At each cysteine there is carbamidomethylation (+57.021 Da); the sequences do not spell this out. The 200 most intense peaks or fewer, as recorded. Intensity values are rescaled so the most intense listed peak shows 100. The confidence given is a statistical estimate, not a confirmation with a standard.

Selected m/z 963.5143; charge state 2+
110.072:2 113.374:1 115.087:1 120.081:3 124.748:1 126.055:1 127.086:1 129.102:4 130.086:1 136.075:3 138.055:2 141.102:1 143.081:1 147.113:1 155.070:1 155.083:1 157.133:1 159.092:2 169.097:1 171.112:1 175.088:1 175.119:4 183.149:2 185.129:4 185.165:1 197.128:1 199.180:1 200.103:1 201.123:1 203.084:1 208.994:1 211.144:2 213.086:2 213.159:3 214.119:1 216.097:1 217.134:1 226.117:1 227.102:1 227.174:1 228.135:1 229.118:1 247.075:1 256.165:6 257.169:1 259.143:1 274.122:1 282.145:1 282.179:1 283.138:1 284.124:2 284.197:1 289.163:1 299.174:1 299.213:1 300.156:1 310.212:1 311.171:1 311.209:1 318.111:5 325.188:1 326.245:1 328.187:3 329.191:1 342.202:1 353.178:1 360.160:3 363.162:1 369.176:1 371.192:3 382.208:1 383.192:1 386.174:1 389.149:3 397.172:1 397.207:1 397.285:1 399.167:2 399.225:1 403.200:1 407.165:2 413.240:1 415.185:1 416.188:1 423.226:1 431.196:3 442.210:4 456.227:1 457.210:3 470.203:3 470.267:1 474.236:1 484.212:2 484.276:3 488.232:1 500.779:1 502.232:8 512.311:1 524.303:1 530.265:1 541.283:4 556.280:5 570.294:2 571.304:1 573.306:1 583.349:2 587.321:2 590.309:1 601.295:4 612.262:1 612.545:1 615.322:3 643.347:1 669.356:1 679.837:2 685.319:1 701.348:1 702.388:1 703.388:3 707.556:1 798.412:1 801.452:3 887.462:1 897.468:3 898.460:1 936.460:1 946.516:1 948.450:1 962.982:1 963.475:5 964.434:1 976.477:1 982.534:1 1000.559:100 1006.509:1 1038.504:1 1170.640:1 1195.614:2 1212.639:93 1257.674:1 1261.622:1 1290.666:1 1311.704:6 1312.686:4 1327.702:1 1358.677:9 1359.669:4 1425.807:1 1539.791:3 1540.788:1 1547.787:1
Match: LAAMDLVPDPSIICAALR [0.99]
Modified residues: only the fixed ones | Formula: C84H144N22O25S2 | Calculated monoisotopic mass: 1925.0114 Da | Precursor mass error: +1.4 ppm | Intensity explained: 64% | Cleavages seen: 10 of 17 | Taxon: Apis mellifera | Precursor neutral mass: 1925.014 Da
Peak identities: 115.087 int. AA-CO, 143.081 int. AA, 157.133 a2, 175.088 int. AM-CO, 175.119 y1, 185.129 b2, 185.165 int. LV-CO, 197.128 int. VP, 199.180 int. II-CO, 201.123 int. SI, 203.084 int. AM, 213.086 int. PD, 213.159 int. LV, 227.174 int. II, 229.118 int. DL, 247.075 int. MD, 256.165 b3, 257.169 b3 isotope, 274.122 int. IC, 310.212 int. LVP, 318.111 int. AMD, 328.187 int. DLV, 329.191 int. DLV isotope, 360.160 int. MDL, 389.149 int. AAMD, 397.172 int. PDPS, 431.196 int. AMDL, 474.236 a5, 500.779 y9^2, 502.232 b5, 587.321 a6, 590.309 y5, 615.322 b6, 703.388 y6, 898.460 y17-NH3^2, 982.534 y9-H2O, 1000.559 y9, 1195.614 y11-NH3, 1212.639 y11, 1311.704 y12, 1539.791 y14, 1540.788 y14 isotope

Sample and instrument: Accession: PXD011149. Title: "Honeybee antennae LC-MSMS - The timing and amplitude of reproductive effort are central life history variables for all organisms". Sample: Apis mellifera. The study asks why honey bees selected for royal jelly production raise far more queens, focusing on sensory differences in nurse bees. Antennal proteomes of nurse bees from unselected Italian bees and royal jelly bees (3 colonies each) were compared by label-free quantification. Proteolysis was carried out with trypsin. MS used: Q Exactive.